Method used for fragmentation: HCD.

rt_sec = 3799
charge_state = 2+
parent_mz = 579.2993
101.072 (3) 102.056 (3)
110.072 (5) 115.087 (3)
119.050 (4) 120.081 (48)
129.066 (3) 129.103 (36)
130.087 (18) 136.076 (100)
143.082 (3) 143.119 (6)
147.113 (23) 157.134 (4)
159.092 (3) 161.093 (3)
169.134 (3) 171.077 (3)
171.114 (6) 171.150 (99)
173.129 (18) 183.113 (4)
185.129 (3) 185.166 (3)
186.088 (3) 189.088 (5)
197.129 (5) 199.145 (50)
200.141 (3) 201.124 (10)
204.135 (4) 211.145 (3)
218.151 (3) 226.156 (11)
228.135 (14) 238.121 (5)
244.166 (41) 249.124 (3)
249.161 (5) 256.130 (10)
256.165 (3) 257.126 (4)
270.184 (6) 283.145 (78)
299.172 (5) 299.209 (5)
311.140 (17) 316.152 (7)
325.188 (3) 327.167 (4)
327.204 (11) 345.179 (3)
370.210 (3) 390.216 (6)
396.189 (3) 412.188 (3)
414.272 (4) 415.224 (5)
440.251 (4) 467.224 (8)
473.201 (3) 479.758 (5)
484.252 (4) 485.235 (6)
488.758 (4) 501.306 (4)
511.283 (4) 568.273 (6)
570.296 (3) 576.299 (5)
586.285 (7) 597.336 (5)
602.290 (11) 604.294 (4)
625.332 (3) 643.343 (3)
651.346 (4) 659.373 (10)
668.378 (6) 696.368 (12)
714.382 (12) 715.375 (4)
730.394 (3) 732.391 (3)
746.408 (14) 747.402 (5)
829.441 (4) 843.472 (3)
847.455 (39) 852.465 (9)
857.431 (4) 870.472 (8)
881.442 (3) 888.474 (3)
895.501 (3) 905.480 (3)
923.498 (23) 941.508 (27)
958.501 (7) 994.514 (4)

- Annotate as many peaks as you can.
  120.081: Imm-F | 129.103: y1-18 | 130.087: y1-17 | 136.076: Imm-Y | 147.113: y1 | 226.156: y2-18 | 244.166: y2 | 283.145: a2 | 311.140: b2 | 412.188: b3 | 414.272: y4 | 415.224: y9-18^2 | 488.758: y10-18^2 | 501.306: y5 | 570.296: p-18^2 | 659.373: y7 | 746.408: y8 | 829.441: y9-18 | 847.455: y9

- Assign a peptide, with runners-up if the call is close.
  1) YFTSGTSGLPK (99%)

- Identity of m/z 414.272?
  The signal at m/z 414.272 corresponds to y4, namely the last 4 residues (GLPK), charge 1+.

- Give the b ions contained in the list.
  b2 and b3.

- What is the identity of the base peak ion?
  m/z 136.076 corresponds to Imm-Y, i.e. the immonium ion of tyrosine.